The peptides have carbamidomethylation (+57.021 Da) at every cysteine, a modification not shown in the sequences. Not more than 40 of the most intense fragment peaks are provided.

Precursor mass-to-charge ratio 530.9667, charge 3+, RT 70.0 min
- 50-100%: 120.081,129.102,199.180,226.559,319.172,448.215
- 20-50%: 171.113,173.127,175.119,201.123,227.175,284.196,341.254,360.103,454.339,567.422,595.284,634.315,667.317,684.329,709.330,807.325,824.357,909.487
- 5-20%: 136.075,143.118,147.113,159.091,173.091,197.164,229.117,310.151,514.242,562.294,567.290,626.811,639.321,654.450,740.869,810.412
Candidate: KVIIISLDNFEGSR (confidence 99%)
Formula: C71H119N19O22
Theoretical neutral mass: 1589.8777 Da
Matched intensity: 38%
Precursor neutral mass: 1589.878 Da
Order taken from the database: K1-I3, G12-S13
Ions assigned: 120.081 [Imm-F] | 175.119 [y1] | 319.172 [y3] | 341.254 [b3] | 448.215 [y4] | 454.339 [b4] | 567.422 [b5] | 595.284 [y5] | 654.450 [b6] | 709.330 [y6] | 807.325 [y7-NH3] | 824.357 [y7]

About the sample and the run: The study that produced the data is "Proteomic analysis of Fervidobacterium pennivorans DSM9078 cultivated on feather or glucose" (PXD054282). Source species: Fervidobacterium pennivorans DSM 9078. Sample details: strain: DSM 9078; genome: CP003260. The protease here was trypsin. Acquisition instrument: Orbitrap Exploris 480.